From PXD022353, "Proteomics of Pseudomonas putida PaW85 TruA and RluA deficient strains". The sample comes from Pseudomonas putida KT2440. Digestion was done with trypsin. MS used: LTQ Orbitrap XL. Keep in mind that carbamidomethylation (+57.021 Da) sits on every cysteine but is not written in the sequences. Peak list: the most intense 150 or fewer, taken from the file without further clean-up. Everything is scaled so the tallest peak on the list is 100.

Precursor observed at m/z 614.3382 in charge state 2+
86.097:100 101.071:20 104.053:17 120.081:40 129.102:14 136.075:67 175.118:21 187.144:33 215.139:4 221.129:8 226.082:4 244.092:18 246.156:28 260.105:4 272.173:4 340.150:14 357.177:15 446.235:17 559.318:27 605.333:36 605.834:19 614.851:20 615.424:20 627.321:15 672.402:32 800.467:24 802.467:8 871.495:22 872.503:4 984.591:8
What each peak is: 86.097 [immonium L/I], 101.071 [a1], 175.118 [y1], 226.082 [b2-H2O], 244.092 [b2], 246.156 [y2], 340.150 [b3-NH3], 357.177 [b3], 446.235 [y4], 559.318 [y5], 605.333 [precursor-H2O 2+], 605.834 [precursor-H2O 2+ M+1], 672.402 [y6], 800.467 [y7], 871.495 [y8], 872.503 [y8 M+1], 984.591 [y9]
Best candidate: QDLAQLIAEAR 99%
Modifications: none; Elemental formula: C52H90N16O18; Precursor error: -0.0 ppm; Intensity explained: 62%; Cleavages seen: 8 of 10; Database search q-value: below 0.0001; Source protein: PqqA peptide cyclase (pqqE, Q88QV8); Neutral mass: 1226.662 Da